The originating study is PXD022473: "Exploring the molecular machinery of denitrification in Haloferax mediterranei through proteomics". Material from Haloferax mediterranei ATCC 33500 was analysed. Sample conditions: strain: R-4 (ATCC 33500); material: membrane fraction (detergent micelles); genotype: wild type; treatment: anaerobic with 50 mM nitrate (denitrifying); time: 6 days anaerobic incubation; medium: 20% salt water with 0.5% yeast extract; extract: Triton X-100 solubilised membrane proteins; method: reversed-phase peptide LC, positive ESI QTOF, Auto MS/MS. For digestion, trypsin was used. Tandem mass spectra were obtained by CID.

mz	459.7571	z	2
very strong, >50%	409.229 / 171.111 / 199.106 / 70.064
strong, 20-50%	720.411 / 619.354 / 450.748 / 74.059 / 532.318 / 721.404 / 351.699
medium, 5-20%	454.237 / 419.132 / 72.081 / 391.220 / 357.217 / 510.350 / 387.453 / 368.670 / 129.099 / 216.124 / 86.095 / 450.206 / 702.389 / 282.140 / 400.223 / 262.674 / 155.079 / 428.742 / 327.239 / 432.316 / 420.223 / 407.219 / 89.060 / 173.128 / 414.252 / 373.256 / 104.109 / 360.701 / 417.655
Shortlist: {"TPTSIRPF": 0.95}
Mods: none; Molecular formula: C42H67N11O12; Intensity explained: 67%; Precursor neutral mass: 917.500 Da; Specificity: one end was not made by the enzyme
Labelled peaks:
70.06: imm(P)
74.06: a1
86.10: imm(L/I)
171.11: a2
199.11: b2
282.14: b3-H2O
351.70: y6-H2O++
360.70: y6++
400.22: y7-H2O++
409.23: y7++
450.75: prec-H2O++
532.32: y4
619.35: y5
702.39: y6-H2O
720.41: y6